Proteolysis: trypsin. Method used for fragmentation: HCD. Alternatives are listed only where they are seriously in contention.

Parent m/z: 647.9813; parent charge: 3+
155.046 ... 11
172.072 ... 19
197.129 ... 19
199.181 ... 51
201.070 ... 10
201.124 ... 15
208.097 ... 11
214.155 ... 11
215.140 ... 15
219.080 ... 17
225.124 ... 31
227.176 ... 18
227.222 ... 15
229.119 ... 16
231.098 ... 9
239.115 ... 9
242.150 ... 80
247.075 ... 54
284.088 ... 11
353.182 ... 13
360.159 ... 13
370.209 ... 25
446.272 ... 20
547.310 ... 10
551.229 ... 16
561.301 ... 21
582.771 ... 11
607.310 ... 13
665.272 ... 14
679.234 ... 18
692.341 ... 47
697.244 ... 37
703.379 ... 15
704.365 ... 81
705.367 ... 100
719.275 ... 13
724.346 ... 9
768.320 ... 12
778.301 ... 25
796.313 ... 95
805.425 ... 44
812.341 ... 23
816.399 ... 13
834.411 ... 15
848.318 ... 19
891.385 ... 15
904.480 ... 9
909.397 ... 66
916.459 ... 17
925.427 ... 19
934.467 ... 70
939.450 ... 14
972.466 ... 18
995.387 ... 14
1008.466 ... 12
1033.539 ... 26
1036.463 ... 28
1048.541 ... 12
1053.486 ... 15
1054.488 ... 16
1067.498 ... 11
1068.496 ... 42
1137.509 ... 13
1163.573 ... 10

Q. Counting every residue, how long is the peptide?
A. The peptide has 17 residues.

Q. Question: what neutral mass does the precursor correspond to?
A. 1940.922 Da, obtained as 3 × (m/z − 1.00728).

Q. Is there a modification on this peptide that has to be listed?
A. No modifications to list.

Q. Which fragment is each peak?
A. y4 = 446.272; y5 = 561.301; y6 = 692.341; y7 = 805.425; y8 = 934.467; y9 = 1033.539; b6 = 697.244; b7 = 796.313; b8 = 909.397; b9 = 1008.466; b10 = 1137.509; y8-H2O = 916.459; b6-H2O = 679.234; b7-H2O = 778.301; b8-H2O = 891.385; a2 = 231.098; a7 = 768.320; int LMD = 360.159

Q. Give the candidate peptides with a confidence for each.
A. EEHGDEVLVELMDNGKK - 99%

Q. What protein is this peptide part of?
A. Myosin-11a isoform X1 (myh11a, A0A8M9QFE6), residues 51 to 67.